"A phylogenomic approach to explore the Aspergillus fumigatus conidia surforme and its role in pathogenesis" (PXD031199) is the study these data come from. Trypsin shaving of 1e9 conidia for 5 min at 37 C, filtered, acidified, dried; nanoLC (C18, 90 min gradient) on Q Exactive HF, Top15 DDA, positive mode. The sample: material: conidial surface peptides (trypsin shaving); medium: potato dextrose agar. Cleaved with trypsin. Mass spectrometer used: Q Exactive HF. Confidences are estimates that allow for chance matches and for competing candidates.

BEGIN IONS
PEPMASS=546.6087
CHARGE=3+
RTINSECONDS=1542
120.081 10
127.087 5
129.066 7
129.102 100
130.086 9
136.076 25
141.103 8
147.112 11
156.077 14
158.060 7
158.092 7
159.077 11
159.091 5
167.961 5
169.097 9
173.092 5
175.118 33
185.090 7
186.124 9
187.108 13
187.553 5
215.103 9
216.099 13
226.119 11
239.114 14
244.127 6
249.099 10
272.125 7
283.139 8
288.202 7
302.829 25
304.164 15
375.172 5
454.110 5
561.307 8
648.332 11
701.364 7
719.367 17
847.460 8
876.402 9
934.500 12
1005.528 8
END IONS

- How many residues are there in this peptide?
  17 residues.

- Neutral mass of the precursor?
  1636.804 Da, from (m/z − 1.00728) × 3.

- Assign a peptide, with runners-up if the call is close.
  1. SQTASSAASKASEGLSR	0.99

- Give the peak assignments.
  158.092 -> y1-17, 175.118 -> y1, 216.099 -> b2, 561.307 -> y5, 648.332 -> y6, 701.364 -> y7-18, 719.367 -> y7, 847.460 -> y8, 934.500 -> y9, 1005.528 -> y10

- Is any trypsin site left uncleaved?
  Number missed: 1, directly after K10.

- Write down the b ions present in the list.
  b2.

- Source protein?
  ATP synthase subunit g, mitochondrial (Aud_007940, A0A8E0V2H0, Aspergillus udagawae), residues 36 to 52 (shared; other genes: 2).

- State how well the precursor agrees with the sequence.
  Theoretical m/z = 546.6078, thus error = +1.6 ppm.